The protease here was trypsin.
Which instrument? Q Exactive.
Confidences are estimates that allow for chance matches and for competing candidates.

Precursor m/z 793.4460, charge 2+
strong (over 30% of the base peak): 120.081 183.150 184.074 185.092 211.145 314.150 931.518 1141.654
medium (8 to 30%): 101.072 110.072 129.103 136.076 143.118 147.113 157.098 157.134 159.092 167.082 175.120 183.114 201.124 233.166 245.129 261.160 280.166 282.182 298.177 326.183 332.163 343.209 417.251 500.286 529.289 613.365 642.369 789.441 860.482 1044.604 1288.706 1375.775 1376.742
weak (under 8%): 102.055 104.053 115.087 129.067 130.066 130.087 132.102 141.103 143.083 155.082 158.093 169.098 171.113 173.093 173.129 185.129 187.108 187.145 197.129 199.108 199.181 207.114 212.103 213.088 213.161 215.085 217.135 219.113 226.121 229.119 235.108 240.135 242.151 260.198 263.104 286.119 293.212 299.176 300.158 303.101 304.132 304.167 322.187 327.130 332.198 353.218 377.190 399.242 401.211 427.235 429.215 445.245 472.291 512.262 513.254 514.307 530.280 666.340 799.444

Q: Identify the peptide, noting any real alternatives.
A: IPSFPLAAFLWPAR
Estimated probability: 0.99
Close rivals: none

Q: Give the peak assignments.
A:
| m/z | ion |
|---|---|
| 115.09 | int AA-CO |
| 120.08 | immonium F |
| 141.10 | int PA-CO |
| 143.08 | int AA |
| 157.10 | int PS-CO |
| 157.13 | int LA-CO |
| 158.09 | y1-NH3 |
| 159.09 | immonium W |
| 167.08 | int PS-H2O |
| 169.10 | int PA |
| 175.12 | y1 |
| 183.15 | a2 |
| 185.09 | int PS |
| 185.13 | int LA |
| 207.11 | int SF-CO |
| 211.15 | b2 |
| 217.14 | int FP-CO |
| 219.11 | int AF |
| 233.17 | int FL-CO |
| 235.11 | int SF |
| 245.13 | int FP |
| 261.16 | int FL |
| 280.17 | b3-H2O |
| 282.18 | int PLA |
| 298.18 | b3 |
| 314.15 | int PSF-H2O |
| 326.18 | y3-NH3 |
| 332.16 | int PSF |
| 332.20 | int AFL |
| 343.21 | y3 |
| 353.22 | int PLAA |
| 417.25 | a4 |
| 427.24 | b4-H2O |
| 429.22 | int PSFP |
| 445.25 | b4 |
| 500.29 | int PLAAF |
| 512.26 | y4-NH3 |
| 529.29 | y4 |
| 642.37 | y5 |
| 789.44 | y6 |
| 860.48 | y7 |
| 931.52 | y8 |
| 1044.60 | y9 |
| 1141.65 | y10 |

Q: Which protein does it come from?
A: Alpha-1,3-glucosyltransferase (NCU03317, Q7SEM7), residues 36 to 49.

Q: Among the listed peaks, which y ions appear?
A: y1, y3, y4, y5, y6, y7, y8, y9 and y10.

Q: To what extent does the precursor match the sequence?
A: The calculated value is m/z 793.4481, and the resulting error is -2.7 ppm.

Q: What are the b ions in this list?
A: b2, b3 and b4.